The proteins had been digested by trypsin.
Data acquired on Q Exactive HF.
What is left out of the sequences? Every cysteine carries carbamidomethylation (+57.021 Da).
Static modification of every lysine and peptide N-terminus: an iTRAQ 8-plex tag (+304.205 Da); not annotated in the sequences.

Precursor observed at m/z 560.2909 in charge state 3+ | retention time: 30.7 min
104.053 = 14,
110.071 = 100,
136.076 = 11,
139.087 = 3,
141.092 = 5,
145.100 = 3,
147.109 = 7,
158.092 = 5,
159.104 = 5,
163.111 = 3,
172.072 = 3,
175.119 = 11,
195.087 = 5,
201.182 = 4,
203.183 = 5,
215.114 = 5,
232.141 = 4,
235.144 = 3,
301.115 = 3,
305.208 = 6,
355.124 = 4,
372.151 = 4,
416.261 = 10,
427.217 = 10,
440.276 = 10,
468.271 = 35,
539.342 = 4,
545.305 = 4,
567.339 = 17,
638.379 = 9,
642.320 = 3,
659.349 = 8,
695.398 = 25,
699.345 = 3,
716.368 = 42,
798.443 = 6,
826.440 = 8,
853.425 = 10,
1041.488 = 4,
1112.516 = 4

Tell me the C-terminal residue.
Arginine (R).

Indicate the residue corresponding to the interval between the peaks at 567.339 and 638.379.
They sit 71.040 apart, and that matches alanine (A) (residue mass 71.037).

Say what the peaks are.
175.119 is y1, 232.141 is y2, 416.261 is y4, 545.305 is y5, 659.349 is y6, 716.368 is y7, 853.425 is y8, 427.217 is y8 2+, 1041.488 is y10, 1112.516 is y11, 468.271 is b1, 567.339 is b2, 638.379 is b3, 695.398 is b4, 826.440 is b5, 158.092 is y1-NH3, 215.114 is y2-NH3, 642.320 is y6-NH3, 699.345 is y7-NH3, 440.276 is a1, 539.342 is a2, 798.443 is a5, 172.072 is internal-GN, 195.087 is internal-HG, 301.115 is internal-GNE, 372.151 is internal-GNEA, 104.053 is M immonium, 110.071 is H immonium, 136.076 is Y immonium

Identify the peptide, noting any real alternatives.
YVAGMHGNEALGR
How sure: high, 99%

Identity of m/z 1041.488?
It is y10 at m/z 1041.488: the last 10 residues (GMHGNEALGR), charge 1+.

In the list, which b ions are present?
b1, b2, b3, b4 and b5.

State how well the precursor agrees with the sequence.
The computed m/z is 560.2927; the error is therefore -3.3 ppm.